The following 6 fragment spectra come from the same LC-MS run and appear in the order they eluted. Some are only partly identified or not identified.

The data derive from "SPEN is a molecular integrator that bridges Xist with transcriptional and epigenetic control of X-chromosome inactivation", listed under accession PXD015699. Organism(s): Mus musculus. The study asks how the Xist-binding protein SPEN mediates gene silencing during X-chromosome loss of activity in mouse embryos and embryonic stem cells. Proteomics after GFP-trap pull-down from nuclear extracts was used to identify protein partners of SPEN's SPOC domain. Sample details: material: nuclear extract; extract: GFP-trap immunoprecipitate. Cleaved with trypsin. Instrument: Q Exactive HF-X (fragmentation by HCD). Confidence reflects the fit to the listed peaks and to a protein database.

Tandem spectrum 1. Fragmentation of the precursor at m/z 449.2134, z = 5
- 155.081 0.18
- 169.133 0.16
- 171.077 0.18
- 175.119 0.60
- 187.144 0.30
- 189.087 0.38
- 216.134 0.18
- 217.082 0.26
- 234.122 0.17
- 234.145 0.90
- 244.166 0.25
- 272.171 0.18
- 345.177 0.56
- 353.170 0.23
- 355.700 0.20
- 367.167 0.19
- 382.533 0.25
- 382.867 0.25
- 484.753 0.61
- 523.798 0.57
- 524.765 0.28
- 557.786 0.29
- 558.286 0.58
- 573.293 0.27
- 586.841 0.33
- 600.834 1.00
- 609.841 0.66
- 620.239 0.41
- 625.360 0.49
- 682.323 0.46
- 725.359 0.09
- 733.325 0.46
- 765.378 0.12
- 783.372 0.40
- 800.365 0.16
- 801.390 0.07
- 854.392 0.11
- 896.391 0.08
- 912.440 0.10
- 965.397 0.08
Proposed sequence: SEEHHLYSNPVREEATESK
Conf.: firm
Next best: nothing close
Modifications: none | Share of listed intensity explained: 36% | Backbone bonds with an ion: 9 of 18 | From protein: U2 snRNP-associated SURP motif-containing protein (U2surp, Q6NV83) | Residues: 811-829 | Stretches of unproven order: S1-E2, E3-H5, S8-N9, V11-R12, A15-E17, S18-K19
Fragment annotation:
- 155.081 0.18 = ?
- 169.133 0.16 = ?
- 171.077 0.18 = ?
- 175.119 0.60 = ?
- 187.144 0.30 = ?
- 189.087 0.38 = a2+
- 216.134 0.18 = y2-H2O+
- 217.082 0.26 = b2+
- 234.122 0.17 = ?
- 234.145 0.90 = y2+
- 244.166 0.25 = ?
- 272.171 0.18 = ?
- 345.177 0.56 = y3-H2O+
- 353.170 0.23 = ?
- 355.700 0.20 = ?
- 367.167 0.19 = b6++
- 382.533 0.25 = y10+++
- 382.867 0.25 = y10+++ isotope
- 484.753 0.61 = ?
- 523.798 0.57 = ?
- 524.765 0.28 = y9++
- 557.786 0.29 = ?
- 558.286 0.58 = ?
- 573.293 0.27 = y10++
- 586.841 0.33 = ?
- 600.834 1.00 = ?
- 609.841 0.66 = ?
- 620.239 0.41 = b5+
- 625.360 0.49 = ?
- 682.323 0.46 = ?
- 725.359 0.09 = b12++
- 733.325 0.46 = b6+
- 765.378 0.12 = ?
- 783.372 0.40 = ?
- 800.365 0.16 = ?
- 801.390 0.07 = ?
- 854.392 0.11 = b14++
- 896.391 0.08 = b7+
- 912.440 0.10 = ?
- 965.397 0.08 = b8-H2O+

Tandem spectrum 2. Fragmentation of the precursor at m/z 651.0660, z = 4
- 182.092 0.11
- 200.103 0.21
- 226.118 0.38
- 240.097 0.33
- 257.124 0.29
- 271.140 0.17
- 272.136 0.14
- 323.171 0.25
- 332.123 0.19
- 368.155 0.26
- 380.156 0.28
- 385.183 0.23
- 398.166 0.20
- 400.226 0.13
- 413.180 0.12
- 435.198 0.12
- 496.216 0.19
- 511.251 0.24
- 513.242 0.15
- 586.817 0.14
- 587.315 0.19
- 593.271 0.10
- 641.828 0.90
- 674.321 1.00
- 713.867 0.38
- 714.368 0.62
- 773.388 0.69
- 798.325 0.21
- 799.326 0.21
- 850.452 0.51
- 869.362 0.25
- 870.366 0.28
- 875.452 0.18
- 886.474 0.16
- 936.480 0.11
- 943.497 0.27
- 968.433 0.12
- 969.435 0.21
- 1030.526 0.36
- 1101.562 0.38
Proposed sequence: QQQQQQQQQQQQQQQEQLYK
Conf.: tentative
Next best: nothing close
Fragment annotation:
- 182.092 0.11 = ?
- 200.103 0.21 = ?
- 226.118 0.38 = ?
- 240.097 0.33 = b2-NH3+
- 257.124 0.29 = b2+
- 271.140 0.17 = ?
- 272.136 0.14 = ?
- 323.171 0.25 = ?
- 332.123 0.19 = ?
- 368.155 0.26 = b3-NH3+
- 380.156 0.28 = ?
- 385.183 0.23 = b3+
- 398.166 0.20 = ?
- 400.226 0.13 = ?
- 413.180 0.12 = ?
- 435.198 0.12 = ?
- 496.216 0.19 = b4-NH3+
- 511.251 0.24 = ?
- 513.242 0.15 = b4+
- 586.817 0.14 = ?
- 587.315 0.19 = ?
- 593.271 0.10 = ?
- 641.828 0.90 = ?
- 674.321 1.00 = ?
- 713.867 0.38 = ?
- 714.368 0.62 = ?
- 773.388 0.69 = ?
- 798.325 0.21 = ?
- 799.326 0.21 = ?
- 850.452 0.51 = ?
- 869.362 0.25 = ?
- 870.366 0.28 = ?
- 875.452 0.18 = ?
- 886.474 0.16 = ?
- 936.480 0.11 = y7+
- 943.497 0.27 = ?
- 968.433 0.12 = ?
- 969.435 0.21 = ?
- 1030.526 0.36 = ?
- 1101.562 0.38 = ?
Probable second peptide in the scan: QAASGLVGQENAR, 2+, precursor 650.83. Ions: b2+ 200.103, b3+ 271.140, y6+ 674.321, y7+ 773.388, y8+ 886.474, y9+ 943.497, y10+ 1030.526, y11+ 1101.562

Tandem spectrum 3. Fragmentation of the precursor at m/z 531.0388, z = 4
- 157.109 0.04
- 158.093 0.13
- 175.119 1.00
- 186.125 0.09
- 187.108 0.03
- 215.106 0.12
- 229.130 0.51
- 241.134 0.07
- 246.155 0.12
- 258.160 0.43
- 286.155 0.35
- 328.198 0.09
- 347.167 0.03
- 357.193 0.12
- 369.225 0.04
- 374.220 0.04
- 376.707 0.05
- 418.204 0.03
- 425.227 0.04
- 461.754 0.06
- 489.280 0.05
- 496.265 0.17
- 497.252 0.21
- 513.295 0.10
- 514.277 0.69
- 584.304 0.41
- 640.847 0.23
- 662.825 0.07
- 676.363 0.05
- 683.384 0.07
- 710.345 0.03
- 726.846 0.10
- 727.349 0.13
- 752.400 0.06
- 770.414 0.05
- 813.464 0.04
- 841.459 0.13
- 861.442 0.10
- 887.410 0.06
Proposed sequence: VRVVDNSALGSTPYHRPPR
Conf.: good
Next best: nothing close
Modifications: none | Share of listed intensity explained: 38% | Backbone bonds with an ion: 7 of 18 | From protein: Large ribosomal subunit protein uL14m (Mrpl14, Q9D1I6) | Residues: 38-56 | Stretches of unproven order: V1-N6, G10-T12, P13-R16
Fragment annotation:
- 157.109 0.04 = y1-H2O+
- 158.093 0.13 = y1-NH3+
- 175.119 1.00 = y1+
- 186.125 0.09 = ?
- 187.108 0.03 = ?
- 215.106 0.12 = ?
- 229.130 0.51 = ?
- 241.134 0.07 = ?
- 246.155 0.12 = ?
- 258.160 0.43 = ?
- 286.155 0.35 = ?
- 328.198 0.09 = ?
- 347.167 0.03 = ?
- 357.193 0.12 = ?
- 369.225 0.04 = y3+
- 374.220 0.04 = ?
- 376.707 0.05 = b7-H2O++
- 418.204 0.03 = ?
- 425.227 0.04 = ?
- 461.754 0.06 = y7++
- 489.280 0.05 = ?
- 496.265 0.17 = ?
- 497.252 0.21 = ?
- 513.295 0.10 = ?
- 514.277 0.69 = ?
- 584.304 0.41 = y10++
- 640.847 0.23 = y11++
- 662.825 0.07 = ?
- 676.363 0.05 = y12++
- 683.384 0.07 = b6+
- 710.345 0.03 = ?
- 726.846 0.10 = ?
- 727.349 0.13 = ?
- 752.400 0.06 = b7-H2O+
- 770.414 0.05 = b7+
- 813.464 0.04 = ?
- 841.459 0.13 = b8+
- 861.442 0.10 = ?
- 887.410 0.06 = ?

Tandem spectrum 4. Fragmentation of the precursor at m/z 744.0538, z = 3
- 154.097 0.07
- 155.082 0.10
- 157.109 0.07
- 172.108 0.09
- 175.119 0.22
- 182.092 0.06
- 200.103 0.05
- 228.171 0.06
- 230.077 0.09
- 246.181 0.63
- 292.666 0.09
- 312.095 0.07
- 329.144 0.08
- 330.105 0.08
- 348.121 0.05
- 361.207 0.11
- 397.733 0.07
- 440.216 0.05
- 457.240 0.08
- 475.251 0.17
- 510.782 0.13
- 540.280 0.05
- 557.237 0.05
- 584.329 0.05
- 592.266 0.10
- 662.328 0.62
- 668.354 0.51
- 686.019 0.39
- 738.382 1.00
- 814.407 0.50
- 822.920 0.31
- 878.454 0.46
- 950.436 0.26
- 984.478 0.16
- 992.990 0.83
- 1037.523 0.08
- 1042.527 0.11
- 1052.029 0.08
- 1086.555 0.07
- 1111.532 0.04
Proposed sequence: RSPSRPLPEVTDEYKNDVK
Conf.: firm
Next best: nothing close
Modifications: none | Share of listed intensity explained: 65% | Backbone bonds with an ion: 11 of 18 | From protein: Lupus La protein homolog (Ssb, P32067) | Residues: 91-109 | Stretches of unproven order: S2-R5, P6-L7, P8-E9, T11-D12, E13-Y14
Fragment annotation:
- 154.097 0.07 = ?
- 155.082 0.10 = ?
- 157.109 0.07 = ?
- 172.108 0.09 = ?
- 175.119 0.22 = ?
- 182.092 0.06 = ?
- 200.103 0.05 = ?
- 228.171 0.06 = y2-H2O+
- 230.077 0.09 = int ND
- 246.181 0.63 = y2+
- 292.666 0.09 = b5++
- 312.095 0.07 = ?
- 329.144 0.08 = int NDV
- 330.105 0.08 = ?
- 348.121 0.05 = ?
- 361.207 0.11 = y3+
- 397.733 0.07 = b7++
- 440.216 0.05 = ?
- 457.240 0.08 = y4-H2O+
- 475.251 0.17 = y4+
- 510.782 0.13 = b9++
- 540.280 0.05 = ?
- 557.237 0.05 = ?
- 584.329 0.05 = b5+
- 592.266 0.10 = ?
- 662.328 0.62 = ?
- 668.354 0.51 = b12++
- 686.019 0.39 = ?
- 738.382 1.00 = parent-NH3+++
- 814.407 0.50 = b14++
- 822.920 0.31 = ?
- 878.454 0.46 = b15++
- 950.436 0.26 = ?
- 984.478 0.16 = b17-NH3++
- 992.990 0.83 = b17++
- 1037.523 0.08 = y18++
- 1042.527 0.11 = b18++
- 1052.029 0.08 = ?
- 1086.555 0.07 = ?
- 1111.532 0.04 = y9+

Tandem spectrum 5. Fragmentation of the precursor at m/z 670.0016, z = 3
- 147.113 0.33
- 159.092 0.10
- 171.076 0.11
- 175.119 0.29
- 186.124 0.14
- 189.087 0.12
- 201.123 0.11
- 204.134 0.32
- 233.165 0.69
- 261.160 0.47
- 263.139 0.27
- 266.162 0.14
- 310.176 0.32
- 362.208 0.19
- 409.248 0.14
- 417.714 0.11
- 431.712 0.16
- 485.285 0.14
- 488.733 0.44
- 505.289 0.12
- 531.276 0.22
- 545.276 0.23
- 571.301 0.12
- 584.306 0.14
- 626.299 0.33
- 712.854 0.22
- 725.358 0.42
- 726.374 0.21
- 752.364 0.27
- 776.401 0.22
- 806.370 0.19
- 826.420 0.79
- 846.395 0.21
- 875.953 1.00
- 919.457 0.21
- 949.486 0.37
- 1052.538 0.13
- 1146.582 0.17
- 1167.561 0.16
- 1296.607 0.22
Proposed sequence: ERPENVHGGILADDMGLGK
Conf.: firm
Next best: nothing close
Modifications: none | Share of listed intensity explained: 29% | Backbone bonds with an ion: 9 of 18 | From protein: Helicase-like transcription factor (Hltf, Q6PCN7) | Residues: 282-300 | Stretches of unproven order: E1-V6, A12-D14, M15-G16
Fragment annotation:
- 147.113 0.33 = y1+
- 159.092 0.10 = ?
- 171.076 0.11 = ?
- 175.119 0.29 = ?
- 186.124 0.14 = y2-H2O+
- 189.087 0.12 = ?
- 201.123 0.11 = ?
- 204.134 0.32 = y2+
- 233.165 0.69 = ?
- 261.160 0.47 = ?
- 263.139 0.27 = ?
- 266.162 0.14 = ?
- 310.176 0.32 = ?
- 362.208 0.19 = ?
- 409.248 0.14 = ?
- 417.714 0.11 = ?
- 431.712 0.16 = b7++
- 485.285 0.14 = ?
- 488.733 0.44 = b9++
- 505.289 0.12 = ?
- 531.276 0.22 = ?
- 545.276 0.23 = b10++
- 571.301 0.12 = ?
- 584.306 0.14 = ?
- 626.299 0.33 = ?
- 712.854 0.22 = ?
- 725.358 0.42 = b6+
- 726.374 0.21 = ?
- 752.364 0.27 = b14++
- 776.401 0.22 = ?
- 806.370 0.19 = y8+
- 826.420 0.79 = ?
- 846.395 0.21 = b16++
- 875.953 1.00 = ?
- 919.457 0.21 = y9+
- 949.486 0.37 = ?
- 1052.538 0.13 = ?
- 1146.582 0.17 = y12+
- 1167.561 0.16 = ?
- 1296.607 0.22 = ?

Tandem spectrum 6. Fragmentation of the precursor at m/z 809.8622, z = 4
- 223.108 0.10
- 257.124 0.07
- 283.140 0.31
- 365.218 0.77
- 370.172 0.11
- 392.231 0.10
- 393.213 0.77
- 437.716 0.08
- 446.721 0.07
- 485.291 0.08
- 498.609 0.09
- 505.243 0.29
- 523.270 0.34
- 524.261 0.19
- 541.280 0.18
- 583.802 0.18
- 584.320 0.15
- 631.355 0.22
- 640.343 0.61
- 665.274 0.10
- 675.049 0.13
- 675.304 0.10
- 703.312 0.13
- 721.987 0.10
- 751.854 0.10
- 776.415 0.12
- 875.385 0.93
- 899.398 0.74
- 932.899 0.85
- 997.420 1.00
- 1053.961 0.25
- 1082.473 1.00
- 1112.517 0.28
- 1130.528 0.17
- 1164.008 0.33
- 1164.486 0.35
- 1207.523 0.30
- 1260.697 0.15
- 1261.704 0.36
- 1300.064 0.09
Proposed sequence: QPAIMPGQSYGLEDGSCSYKDFSESRNNR
Conf.: good
Next best: nothing close
Modifications: none | Share of listed intensity explained: 69% | Backbone bonds with an ion: 11 of 28 | From protein: Heterogeneous nuclear ribonucleoprotein L (Hnrnpl, Q8R081) | Residues: 453-481 | Stretches of unproven order: Q1-M5, G7-Q8, G15-C17, S18-D21, F22-R29
Fragment annotation:
- 223.108 0.10 = ?
- 257.124 0.07 = ?
- 283.140 0.31 = int PGQ
- 365.218 0.77 = ?
- 370.172 0.11 = int PGQS
- 392.231 0.10 = b4-H2O+
- 393.213 0.77 = b4-NH3+
- 437.716 0.08 = ?
- 446.721 0.07 = ?
- 485.291 0.08 = ?
- 498.609 0.09 = ?
- 505.243 0.29 = y8++
- 523.270 0.34 = b5-H2O+
- 524.261 0.19 = b5-NH3+
- 541.280 0.18 = b5+
- 583.802 0.18 = ?
- 584.320 0.15 = ?
- 631.355 0.22 = ?
- 640.343 0.61 = ?
- 665.274 0.10 = y17+++
- 675.049 0.13 = ?
- 675.304 0.10 = ?
- 703.312 0.13 = ?
- 721.987 0.10 = y19+++
- 751.854 0.10 = y12++
- 776.415 0.12 = ?
- 875.385 0.93 = y15++
- 899.398 0.74 = y24+++
- 932.899 0.85 = y16++
- 997.420 1.00 = y17++
- 1053.961 0.25 = y18++
- 1082.473 1.00 = y19++
- 1112.517 0.28 = b11-H2O+
- 1130.528 0.17 = b11+
- 1164.008 0.33 = y20++
- 1164.486 0.35 = ?
- 1207.523 0.30 = y21++
- 1260.697 0.15 = ?
- 1261.704 0.36 = ?
- 1300.064 0.09 = y23++